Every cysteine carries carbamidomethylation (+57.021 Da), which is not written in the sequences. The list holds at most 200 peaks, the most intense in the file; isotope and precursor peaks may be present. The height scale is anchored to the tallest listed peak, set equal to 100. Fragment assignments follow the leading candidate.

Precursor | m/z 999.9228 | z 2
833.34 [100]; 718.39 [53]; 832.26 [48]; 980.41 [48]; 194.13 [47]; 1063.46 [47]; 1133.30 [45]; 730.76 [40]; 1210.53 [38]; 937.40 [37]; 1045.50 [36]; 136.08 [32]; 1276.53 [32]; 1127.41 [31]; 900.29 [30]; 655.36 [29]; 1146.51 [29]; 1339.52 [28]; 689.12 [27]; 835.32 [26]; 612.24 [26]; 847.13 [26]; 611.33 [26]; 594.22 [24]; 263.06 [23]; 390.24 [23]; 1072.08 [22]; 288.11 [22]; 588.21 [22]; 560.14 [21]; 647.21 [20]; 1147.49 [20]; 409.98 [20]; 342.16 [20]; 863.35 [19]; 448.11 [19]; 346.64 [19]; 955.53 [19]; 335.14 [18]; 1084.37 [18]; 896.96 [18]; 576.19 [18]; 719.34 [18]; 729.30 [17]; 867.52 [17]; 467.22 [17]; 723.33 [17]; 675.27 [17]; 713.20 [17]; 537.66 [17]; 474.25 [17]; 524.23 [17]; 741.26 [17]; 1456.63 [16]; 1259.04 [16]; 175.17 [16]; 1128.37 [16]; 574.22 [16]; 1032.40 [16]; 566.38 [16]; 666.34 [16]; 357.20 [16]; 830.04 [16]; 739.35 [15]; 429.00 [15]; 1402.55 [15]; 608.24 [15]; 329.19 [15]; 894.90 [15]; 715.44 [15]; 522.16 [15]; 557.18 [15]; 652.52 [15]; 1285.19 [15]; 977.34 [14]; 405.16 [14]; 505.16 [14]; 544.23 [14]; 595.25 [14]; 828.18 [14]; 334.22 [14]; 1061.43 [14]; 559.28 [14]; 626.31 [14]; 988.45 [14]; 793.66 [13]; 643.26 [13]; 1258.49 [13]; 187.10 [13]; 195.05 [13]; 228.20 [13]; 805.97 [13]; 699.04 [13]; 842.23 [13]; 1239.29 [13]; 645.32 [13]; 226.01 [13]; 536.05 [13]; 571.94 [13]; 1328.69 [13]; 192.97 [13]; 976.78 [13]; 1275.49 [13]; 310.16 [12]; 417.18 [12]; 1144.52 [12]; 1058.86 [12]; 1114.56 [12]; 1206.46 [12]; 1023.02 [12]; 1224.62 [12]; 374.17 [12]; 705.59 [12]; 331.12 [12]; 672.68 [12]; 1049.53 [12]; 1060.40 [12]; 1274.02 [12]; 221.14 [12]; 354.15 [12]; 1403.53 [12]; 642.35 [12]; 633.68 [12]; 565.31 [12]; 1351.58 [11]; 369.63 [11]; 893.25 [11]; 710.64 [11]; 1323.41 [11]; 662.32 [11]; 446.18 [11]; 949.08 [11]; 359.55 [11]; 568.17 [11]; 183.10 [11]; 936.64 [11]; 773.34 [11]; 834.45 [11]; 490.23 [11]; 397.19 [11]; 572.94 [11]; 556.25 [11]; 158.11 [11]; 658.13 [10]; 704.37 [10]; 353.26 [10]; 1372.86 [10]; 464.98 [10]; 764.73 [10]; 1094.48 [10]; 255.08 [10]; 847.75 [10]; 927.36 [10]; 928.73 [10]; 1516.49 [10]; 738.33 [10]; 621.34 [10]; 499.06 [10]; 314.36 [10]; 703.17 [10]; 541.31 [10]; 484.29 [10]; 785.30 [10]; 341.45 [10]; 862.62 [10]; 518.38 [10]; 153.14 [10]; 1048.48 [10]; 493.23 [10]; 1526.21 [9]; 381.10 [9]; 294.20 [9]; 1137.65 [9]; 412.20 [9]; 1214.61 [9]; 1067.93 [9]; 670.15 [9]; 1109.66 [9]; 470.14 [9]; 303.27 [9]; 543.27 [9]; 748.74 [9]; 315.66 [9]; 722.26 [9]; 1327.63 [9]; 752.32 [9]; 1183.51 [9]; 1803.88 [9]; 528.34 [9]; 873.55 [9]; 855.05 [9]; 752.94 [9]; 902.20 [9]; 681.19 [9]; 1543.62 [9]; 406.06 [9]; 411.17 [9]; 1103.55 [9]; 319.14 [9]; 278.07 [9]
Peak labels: 136.08 = Y immonium, 175.17 = y(1), 263.06 = b(2), 288.11 = y(2), 405.16 = a(4), 448.11 = y(3), 576.19 = y(4), 647.21 = y(5), 718.39 = y(6), 719.34 = y(6) isotope, 833.34 = y(7), 834.45 = y(7) isotope, 980.41 = y(8), 1127.41 = y(9), 1128.37 = y(9) isotope, 1403.53 = y(11)
Proposed peptide: FDIGYEM[+15.9949]M[+15.9949]FDAAQCIR
Certainty: good, 90%
Monoisotopic mass: 1997.8322 Da; Error: -0.6 ppm; Bond coverage: 11 of 15; Precursor neutral mass: 1997.831 Da

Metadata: The biological material was derived from Trichodesmium erythraeum IMS101. Digestion protease: trypsin. Instrument of acquisition: Orbitrap Fusion. Expect fragment mass errors of up to 0.5 m/z.